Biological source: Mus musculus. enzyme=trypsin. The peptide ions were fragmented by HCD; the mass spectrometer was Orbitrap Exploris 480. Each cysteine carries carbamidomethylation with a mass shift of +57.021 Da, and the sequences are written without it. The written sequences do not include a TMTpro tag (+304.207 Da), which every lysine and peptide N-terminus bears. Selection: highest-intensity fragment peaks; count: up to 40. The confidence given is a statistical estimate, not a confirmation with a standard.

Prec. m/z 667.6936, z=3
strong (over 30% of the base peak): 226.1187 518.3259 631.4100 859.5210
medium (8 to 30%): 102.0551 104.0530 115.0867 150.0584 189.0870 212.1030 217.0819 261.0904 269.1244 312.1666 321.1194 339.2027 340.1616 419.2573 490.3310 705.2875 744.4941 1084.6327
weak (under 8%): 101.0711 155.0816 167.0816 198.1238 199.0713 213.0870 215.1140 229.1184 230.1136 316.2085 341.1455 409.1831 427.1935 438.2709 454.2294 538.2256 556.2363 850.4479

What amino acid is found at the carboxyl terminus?
That is methionine (M).

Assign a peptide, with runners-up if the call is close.
NVLLDPQLVPGGGASEM (prob. 99%)

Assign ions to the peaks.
{"imm. Q": 101.0711, "imm. E": 102.0551, "imm. M": 104.0530, "y1+": 150.0584, "int. PG": 155.0816, "int. SE-CO": 189.0870, "int. PQ-CO": 198.1238, "int. SE-H2O": 199.0713, "int. PGG": 212.1030, "int. DP": 213.0870, "int. SE": 217.0819, "int. PQ": 226.1187, "int. LD": 229.1184, "y2-H2O+": 261.0904, "int. PGGG": 269.1244, "int. PQL": 339.2027, "int. PGGGA": 340.1616, "int. DPQ": 341.1455, "b1+": 419.2573, "int. PGGGAS": 427.1935, "int. PQLV": 438.2709, "int. LDPQ": 454.2294, "a2+": 490.3310, "b2+": 518.3259, "b3+": 631.4100, "y8+": 705.2875, "b4+": 744.4941, "b5+": 859.5210, "b7+": 1084.6327}

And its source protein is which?
T-complex protein 1 subunit gamma (Cct3, P80318), residues 400 to 416.

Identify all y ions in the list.
y1 and y8.

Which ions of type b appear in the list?
b1, b2, b3, b4, b5 and b7.